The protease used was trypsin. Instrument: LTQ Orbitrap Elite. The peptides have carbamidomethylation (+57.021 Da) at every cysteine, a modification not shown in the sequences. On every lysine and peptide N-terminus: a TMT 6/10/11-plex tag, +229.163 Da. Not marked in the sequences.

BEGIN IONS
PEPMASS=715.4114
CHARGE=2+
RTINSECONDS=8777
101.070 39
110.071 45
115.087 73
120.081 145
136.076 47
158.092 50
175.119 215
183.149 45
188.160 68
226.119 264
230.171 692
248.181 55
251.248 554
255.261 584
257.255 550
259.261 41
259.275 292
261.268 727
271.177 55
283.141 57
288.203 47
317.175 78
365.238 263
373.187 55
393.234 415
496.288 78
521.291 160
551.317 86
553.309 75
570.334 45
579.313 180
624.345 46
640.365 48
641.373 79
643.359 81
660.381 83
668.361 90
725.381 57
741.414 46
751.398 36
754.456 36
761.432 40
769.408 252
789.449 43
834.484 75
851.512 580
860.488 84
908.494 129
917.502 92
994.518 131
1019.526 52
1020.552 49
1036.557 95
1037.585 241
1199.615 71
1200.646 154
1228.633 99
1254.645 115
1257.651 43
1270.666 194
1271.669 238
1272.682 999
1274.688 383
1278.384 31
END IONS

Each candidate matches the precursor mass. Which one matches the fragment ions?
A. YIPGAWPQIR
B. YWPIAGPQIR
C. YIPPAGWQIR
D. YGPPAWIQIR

B, i.e. YWPIAGPQIR. The b and y ions that match come to 6 for A, 12 for B, 4 for C and 4 for D.

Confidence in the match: very high, 99%
Fragment annotation: 175.119 [y1], 288.203 [y2], 570.334 [y5], 641.373 [y6], 754.456 [y7], 851.512 [y8], 1037.585 [y9], 393.234 [b1], 579.313 [b2], 789.449 [b4], 860.488 [b5], 917.502 [b6], 158.092 [y1-NH3], 271.177 [y2-NH3], 496.288 [y4-NH3], 553.309 [y5-NH3], 624.345 [y6-NH3], 834.484 [y8-NH3], 365.238 [a1], 551.317 [a2], 226.119 [int. AGP], 283.141 [int. GPQ], 101.070 [immonium Q], 136.076 [immonium Y], 230.171 [intact tag]
Further peaks fit a co-eluting peptide: YQFTPQFLR (2+, m/z 714.90): 521.291 [b2], 660.381 [y5], 668.361 [b3], 761.432 [y6], 769.408 [b4], 908.494 [y7], 994.518 [b6], 1036.557 [y8]